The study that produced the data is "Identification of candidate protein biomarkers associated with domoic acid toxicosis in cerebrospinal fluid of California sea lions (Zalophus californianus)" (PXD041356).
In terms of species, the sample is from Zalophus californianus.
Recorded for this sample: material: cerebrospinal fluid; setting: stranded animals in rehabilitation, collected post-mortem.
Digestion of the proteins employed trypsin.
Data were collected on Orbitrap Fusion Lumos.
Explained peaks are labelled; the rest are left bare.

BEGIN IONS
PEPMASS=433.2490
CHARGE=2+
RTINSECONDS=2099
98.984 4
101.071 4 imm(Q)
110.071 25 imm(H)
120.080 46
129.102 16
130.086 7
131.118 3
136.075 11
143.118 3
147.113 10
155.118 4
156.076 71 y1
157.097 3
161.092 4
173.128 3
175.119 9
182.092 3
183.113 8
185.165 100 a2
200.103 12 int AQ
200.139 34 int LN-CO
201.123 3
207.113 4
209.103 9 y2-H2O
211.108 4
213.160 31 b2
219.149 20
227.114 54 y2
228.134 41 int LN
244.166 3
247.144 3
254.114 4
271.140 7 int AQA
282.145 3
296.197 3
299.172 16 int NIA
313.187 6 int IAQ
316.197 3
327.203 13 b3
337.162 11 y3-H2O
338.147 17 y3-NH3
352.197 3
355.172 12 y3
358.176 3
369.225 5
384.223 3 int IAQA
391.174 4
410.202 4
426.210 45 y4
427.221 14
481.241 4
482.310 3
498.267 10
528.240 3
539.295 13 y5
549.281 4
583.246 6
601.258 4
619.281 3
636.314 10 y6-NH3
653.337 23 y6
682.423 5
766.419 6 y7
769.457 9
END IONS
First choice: VLNIAQAH, 0.99
Modified residues: none
Error: +2.0 ppm
Cleavages seen: 7 of 7
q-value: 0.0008
Protein match: Monocyte differentiation antigen CD14 (CD14, A0A6J2DZM4)
Position in protein: 270-277
Precursor neutral mass: 864.483 Da
Termini: one end was not made by the enzyme